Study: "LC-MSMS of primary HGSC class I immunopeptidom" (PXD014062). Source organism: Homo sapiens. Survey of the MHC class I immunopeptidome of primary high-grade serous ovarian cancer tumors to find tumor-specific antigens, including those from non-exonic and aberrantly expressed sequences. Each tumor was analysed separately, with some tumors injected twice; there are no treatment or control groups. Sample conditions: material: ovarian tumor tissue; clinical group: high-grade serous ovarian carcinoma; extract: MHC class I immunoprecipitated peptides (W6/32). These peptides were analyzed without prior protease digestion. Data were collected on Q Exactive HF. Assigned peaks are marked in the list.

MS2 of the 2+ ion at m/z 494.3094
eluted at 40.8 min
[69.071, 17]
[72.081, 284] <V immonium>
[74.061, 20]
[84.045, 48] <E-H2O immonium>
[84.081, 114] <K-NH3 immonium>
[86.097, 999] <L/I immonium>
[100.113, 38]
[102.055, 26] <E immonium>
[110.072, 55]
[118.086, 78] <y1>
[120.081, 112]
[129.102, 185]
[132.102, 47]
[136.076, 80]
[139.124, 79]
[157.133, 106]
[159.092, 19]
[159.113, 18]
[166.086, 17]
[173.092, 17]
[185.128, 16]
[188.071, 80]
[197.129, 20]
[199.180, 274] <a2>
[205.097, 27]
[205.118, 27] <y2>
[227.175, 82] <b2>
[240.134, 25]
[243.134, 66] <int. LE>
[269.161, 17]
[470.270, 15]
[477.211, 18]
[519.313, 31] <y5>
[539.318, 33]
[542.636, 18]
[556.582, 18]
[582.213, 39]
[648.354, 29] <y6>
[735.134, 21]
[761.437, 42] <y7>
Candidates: {"ILLEKSVSV": "60%", "IILIKSDSV": "15%"}
Observed mass: 986.604 Da